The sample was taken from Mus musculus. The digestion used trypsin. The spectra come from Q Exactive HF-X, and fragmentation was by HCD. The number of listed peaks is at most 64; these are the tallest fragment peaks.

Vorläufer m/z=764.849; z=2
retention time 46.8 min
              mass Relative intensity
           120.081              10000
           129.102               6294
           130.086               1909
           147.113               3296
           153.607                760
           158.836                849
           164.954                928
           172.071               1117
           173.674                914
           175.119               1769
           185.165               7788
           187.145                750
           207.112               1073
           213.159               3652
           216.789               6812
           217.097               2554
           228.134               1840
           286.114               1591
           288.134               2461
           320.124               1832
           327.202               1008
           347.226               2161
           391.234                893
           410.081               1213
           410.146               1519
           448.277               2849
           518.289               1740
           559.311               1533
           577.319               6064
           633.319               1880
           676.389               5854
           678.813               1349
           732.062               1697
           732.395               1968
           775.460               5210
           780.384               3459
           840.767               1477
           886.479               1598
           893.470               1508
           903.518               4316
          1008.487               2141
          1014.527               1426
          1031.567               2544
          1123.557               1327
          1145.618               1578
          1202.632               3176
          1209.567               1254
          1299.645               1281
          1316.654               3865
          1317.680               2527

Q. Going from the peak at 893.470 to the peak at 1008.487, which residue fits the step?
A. The peaks are 115.017 apart, matching aspartate (D) with residue mass 115.027.

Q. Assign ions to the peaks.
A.
147.11: y_1 +K
518.29: y_4 +NKE
633.32: y_5 +D
780.38: y_6 +F
893.47: y_7 +I
1008.49: y_8 +D
1209.57: y_10 +SN
678.81: y_11^2+ +F
320.12: b_3 +GDF
129.10: y_1-18
130.09: y_1-17
120.08: imm(F)

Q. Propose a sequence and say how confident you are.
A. GDFSNDIFDNKEK, probability 0.99
Likely interfering peptide: VLNGNQQVVETSLK, charge 2, m/z 764.92; its peaks: b_2 213.16, b_3 327.20, y_3 347.23, y_4 448.28, y_5 577.32, y_9 1031.57, y_11 1202.63